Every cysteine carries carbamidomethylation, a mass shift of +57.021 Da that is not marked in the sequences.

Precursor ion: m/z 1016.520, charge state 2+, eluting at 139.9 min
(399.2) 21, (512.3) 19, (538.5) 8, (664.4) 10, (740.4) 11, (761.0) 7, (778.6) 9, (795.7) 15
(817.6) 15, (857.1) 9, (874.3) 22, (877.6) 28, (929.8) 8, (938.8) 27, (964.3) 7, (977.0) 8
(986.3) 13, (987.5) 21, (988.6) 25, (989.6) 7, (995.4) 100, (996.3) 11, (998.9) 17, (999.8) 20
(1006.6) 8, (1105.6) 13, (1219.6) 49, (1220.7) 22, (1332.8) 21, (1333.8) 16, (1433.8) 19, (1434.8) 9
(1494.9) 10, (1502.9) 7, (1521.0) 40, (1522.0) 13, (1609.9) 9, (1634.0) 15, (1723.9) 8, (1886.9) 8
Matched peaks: y10+ at 1219.6, y13+ at 1521.0, y7+ at 877.6, y16++ at 938.8, y8-H2O+ at 988.6, y10+ isotope at 1220.7, y15++ at 874.3, b3+ at 399.2, y11+ at 1332.8, b4+ at 512.3, y12+ at 1433.8, y11+ isotope at 1333.8, y14++ at 817.6, b7-H2O+ at 795.7, y14+ at 1634.0, y13+ isotope at 1522.0, y9+ at 1105.6, y6+ at 740.4, b13+ at 1494.9, y12+ isotope at 1434.8, b14+ at 1609.9, y8+ at 1006.6, y16-H2O++ at 929.8, y4+ at 538.5, y13-H2O+ at 1502.9, y13++ at 761.0
Putative peptide: [Carbamyl]-IEILSTINVEHSDDLYK
Confidence: 0.85
Chemical formula: C89H142N22O32 | Calculated monoisotopic mass: 2031.0161 Da | Cleavages seen: 13 of 16 | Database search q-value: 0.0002 | Taxon: Bacillus subtilis | Observed mass: 2031.025 Da | Residues the ladder does not order: S12-D13, L15-K17

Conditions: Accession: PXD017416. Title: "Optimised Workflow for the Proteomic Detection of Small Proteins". Source species: Bacillus subtilis subsp. subtilis str. 168. Recorded for this sample: strain: 168 trp+; material: cells; extract: Lys-C digest; method: LTQ Orbitrap Elite, CID. The fragmentation method was CID. The fragment scans are low resolution (about ±0.5 m/z).